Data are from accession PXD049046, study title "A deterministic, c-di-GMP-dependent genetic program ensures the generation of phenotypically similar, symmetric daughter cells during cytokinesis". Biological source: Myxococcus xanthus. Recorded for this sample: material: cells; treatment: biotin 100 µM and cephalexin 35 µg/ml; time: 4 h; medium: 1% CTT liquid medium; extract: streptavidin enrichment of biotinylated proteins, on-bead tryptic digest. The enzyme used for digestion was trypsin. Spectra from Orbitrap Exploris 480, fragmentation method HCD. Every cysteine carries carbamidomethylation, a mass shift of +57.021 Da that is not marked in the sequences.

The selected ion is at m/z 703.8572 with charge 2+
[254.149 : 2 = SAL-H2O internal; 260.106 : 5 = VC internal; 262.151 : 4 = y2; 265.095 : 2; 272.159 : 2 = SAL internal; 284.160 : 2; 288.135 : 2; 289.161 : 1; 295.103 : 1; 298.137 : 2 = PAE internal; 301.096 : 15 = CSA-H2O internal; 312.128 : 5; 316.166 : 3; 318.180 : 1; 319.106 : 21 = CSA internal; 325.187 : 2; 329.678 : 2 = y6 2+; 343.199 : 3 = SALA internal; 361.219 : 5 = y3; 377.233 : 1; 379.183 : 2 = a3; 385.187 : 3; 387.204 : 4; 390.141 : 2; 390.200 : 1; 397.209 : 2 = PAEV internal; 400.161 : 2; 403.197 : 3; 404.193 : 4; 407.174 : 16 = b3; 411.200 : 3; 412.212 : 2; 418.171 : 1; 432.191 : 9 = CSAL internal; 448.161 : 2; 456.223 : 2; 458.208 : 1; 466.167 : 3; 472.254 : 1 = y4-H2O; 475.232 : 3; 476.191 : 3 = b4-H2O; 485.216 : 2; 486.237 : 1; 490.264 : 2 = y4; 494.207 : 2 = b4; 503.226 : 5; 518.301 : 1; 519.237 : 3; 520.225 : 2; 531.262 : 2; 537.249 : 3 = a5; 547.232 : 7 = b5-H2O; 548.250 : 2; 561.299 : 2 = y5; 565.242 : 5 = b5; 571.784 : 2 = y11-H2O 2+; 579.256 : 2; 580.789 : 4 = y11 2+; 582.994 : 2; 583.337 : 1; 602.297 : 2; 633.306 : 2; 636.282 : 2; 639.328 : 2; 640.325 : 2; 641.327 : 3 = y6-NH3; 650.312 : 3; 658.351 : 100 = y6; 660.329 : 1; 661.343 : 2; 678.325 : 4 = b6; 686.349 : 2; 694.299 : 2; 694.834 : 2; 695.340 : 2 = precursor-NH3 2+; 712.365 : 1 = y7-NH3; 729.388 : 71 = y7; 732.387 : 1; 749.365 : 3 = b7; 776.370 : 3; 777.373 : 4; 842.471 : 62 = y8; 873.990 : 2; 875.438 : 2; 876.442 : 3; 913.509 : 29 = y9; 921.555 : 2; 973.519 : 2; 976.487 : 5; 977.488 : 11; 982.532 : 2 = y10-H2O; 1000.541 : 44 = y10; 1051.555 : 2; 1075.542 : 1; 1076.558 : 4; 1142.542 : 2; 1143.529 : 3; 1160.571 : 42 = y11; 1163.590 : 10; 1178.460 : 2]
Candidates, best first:
1. FVCSALAPAEVSR, probability 0.99
Modified residues: only the fixed ones
Calculated monoisotopic mass: 1405.7024 Da
Precursor error: -1.8 ppm
Intensity explained: 75%
Cleavages seen: 10 of 12
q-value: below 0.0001
Species: Myxococcus xanthus
Measured neutral mass: 1405.700 Da
Probably co-isolated: NQSVTVDIMQGGR (2+), giving 289.161 y3, 661.343 y6, 776.370 y7, 875.438 y8, 976.487 y9